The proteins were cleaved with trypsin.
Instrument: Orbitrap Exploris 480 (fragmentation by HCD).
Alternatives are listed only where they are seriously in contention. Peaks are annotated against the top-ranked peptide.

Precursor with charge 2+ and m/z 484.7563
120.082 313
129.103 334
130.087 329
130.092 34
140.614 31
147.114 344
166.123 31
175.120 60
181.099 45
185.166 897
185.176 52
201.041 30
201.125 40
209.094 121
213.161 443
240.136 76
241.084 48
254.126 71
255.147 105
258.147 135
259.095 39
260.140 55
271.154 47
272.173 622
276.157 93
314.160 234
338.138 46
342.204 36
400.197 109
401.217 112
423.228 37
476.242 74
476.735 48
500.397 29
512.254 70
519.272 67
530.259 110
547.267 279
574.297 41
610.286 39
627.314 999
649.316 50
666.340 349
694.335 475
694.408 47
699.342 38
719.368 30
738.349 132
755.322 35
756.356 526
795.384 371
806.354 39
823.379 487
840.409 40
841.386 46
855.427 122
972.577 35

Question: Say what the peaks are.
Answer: 175.120 -> y1 +R, 272.173 -> y2 +P, 401.217 -> y3 +E, 530.259 -> y4 +E, 627.314 -> y5 +P, 314.160 -> y5^2+, 756.356 -> y6 +E, 855.427 -> y7 +V, 213.161 -> b2 +LV, 342.204 -> b3 +E, 255.147 -> y2-NH3, 512.254 -> y4-H2O, 610.286 -> y5-NH3, 738.349 -> y6-H2O, 185.166 -> a2, 476.242 -> parent-NH3^2+, 241.084 -> internal EE-H2O, 259.095 -> internal EE

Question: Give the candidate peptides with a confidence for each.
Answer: LVEPEEPR (prob. 0.99)

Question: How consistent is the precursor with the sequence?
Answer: Referenced to the computed m/z of 484.7560, the error is +0.6 ppm.

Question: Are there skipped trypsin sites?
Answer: None present.